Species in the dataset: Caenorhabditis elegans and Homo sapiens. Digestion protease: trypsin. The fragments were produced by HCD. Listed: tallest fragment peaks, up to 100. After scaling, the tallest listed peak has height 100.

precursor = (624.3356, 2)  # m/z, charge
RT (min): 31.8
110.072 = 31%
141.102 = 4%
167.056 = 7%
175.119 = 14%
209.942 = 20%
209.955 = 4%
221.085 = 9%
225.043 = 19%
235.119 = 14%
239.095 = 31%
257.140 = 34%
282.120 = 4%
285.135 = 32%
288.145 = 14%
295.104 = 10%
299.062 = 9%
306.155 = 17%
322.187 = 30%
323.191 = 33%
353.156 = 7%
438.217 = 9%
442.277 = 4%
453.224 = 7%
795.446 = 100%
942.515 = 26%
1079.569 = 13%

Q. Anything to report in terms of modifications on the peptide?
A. Modifications to report: none.

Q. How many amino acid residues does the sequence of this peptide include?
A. It contains 11 residues.

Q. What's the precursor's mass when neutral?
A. 1246.657 Da, i.e. (m/z − 1.00728) × 2.

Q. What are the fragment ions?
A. 175.119 is y1, 442.277 is y4, 795.446 is y7, 942.515 is y8, 1079.569 is y9, 306.155 is b3, 453.224 is b4, 288.145 is b3-H2O, 141.102 is a2, 235.119 is int(PH), 257.140 is int(HF-CO), 285.135 is int(HF), 110.072 is immonium H

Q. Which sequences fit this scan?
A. APHFPQQPVAR
ID confidence: very strong, 99%

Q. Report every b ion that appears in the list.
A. b3 and b4.

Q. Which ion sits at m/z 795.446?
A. The peak at m/z 795.446 belongs to y7, i.e. the last 7 residues (PQQPVAR), charge 1+.